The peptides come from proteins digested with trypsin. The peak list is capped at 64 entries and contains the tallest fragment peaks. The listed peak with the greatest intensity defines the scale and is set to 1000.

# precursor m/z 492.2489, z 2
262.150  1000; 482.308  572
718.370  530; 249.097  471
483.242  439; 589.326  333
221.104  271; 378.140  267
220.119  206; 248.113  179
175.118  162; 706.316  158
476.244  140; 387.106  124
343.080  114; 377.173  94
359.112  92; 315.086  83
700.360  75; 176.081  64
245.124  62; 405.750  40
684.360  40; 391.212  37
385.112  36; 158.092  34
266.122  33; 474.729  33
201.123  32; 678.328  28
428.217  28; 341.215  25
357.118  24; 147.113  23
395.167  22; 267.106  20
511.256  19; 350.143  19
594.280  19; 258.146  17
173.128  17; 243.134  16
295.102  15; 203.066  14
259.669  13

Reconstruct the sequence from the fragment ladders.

A neutral mass of 982.483 Da follows from the precursor at m/z 492.2489 with charge 2+.

y ions, from the C-terminus, starting at water plus a proton (19.018):
y1 175.118: +156.100 = R
y2 262.150: +87.032 = S
y3 377.173: +115.023 = D
y4 476.244: +99.071 = V
y5 589.326: +113.082 = L/I
y6 718.370: +129.044 = E
What remains between the final y ion and the whole peptide (MH+)? 265.12 = a mass that would fit H + Q

b fragments, read from the N-terminus, starting with one proton (1.007):
b2 266.122: +265.115 = a mass that would fit H + Q
b3 395.167: +129.045 = E

From these steps alone: <265.115>ELVDSR. Each L may be isoleucine.

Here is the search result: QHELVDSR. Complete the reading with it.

The gap of 265.115 is QH, calculated 265.117.
The whole peptide comes to 982.483 Da, against 982.483 measured.

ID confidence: 99%
Matched peaks: 158.092 = y_1-NH3+; 175.118 = y_1+; 203.066 = int(DS); 243.134 = int(EL); 245.124 = y_2-NH3+; 248.113 = b_2-H2O+; 249.097 = b_2-NH3+; 262.150 = y_2+; 266.122 = b_2+; 267.106 = int(HE); 377.173 = y_3+; 378.140 = b_3-NH3+; 395.167 = b_3+; 428.217 = y_7++; 476.244 = y_4+; 483.242 = precursor-H2O++; 589.326 = y_5+; 700.360 = y_6-H2O+; 718.370 = y_6+